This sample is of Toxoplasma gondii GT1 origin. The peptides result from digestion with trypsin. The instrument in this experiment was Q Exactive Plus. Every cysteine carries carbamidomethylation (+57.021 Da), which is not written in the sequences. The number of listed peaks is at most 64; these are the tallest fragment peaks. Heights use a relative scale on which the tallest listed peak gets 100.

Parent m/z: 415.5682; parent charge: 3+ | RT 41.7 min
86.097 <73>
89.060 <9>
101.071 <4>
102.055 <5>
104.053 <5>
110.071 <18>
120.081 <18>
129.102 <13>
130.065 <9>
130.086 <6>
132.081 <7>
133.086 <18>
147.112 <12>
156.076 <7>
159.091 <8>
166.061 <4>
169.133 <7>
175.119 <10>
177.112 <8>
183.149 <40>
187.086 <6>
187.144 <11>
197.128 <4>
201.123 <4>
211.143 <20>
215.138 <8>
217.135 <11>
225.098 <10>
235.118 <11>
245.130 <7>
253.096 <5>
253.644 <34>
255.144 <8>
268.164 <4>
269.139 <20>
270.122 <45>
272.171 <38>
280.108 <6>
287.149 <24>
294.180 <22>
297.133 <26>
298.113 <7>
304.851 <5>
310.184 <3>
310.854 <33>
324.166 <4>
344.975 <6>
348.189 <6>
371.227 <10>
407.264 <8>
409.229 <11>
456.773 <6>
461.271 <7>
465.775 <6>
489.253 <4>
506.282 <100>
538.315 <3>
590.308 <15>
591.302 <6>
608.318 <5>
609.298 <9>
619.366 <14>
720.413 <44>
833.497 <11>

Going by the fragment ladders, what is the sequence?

The precursor's neutral mass is 1243.683 Da, given m/z 415.5682 and charge 3+.

Start at 19.018 (water plus a proton) and follow the y series from the C-terminus:
y1 175.119: +156.101 = R
y2 272.171: +97.052 = P
y3 409.229: +137.058 = H
y4 506.282: +97.053 = P
y5 619.366: +113.084 = L/I
y6 720.413: +101.047 = T
y7 833.497: +113.084 = L/I
What remains between the final y ion and the whole peptide (MH+)? 411.19 = a gap that this step does not resolve

These singly charged ions give only part of the sequence: [411.19 Da]LTLPHPR. Any L could be I.

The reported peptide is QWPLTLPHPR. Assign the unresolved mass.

Gap 411.19 -> QWP (411.191)
The whole peptide comes to 1243.683 Da, against 1243.683 measured.

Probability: 0.99
Annotation: 86.097 = imm(L/I) | 101.071 = a1 | 110.071 = imm(H) | 159.091 = imm(W) | 175.119 = y1 | 183.149 = int PL-CO | 187.144 = int LT-CO | 197.128 = int LT-H2O | 211.143 = int PL | 215.138 = int LT | 235.118 = int PH | 245.130 = y4-NH3^2+ | 253.644 = y4^2+ | 255.144 = y2-NH3 | 272.171 = y2 | 287.149 = a2 | 297.133 = b2-H2O | 310.184 = y5^2+ | 310.854 = y8^3+ | 409.229 = y3 | 456.773 = y8-H2O^2+ | 465.775 = y8^2+ | 489.253 = y4-NH3 | 506.282 = y4 | 608.318 = b5-H2O | 609.298 = b5-NH3 | 619.366 = y5 | 720.413 = y6 | 833.497 = y7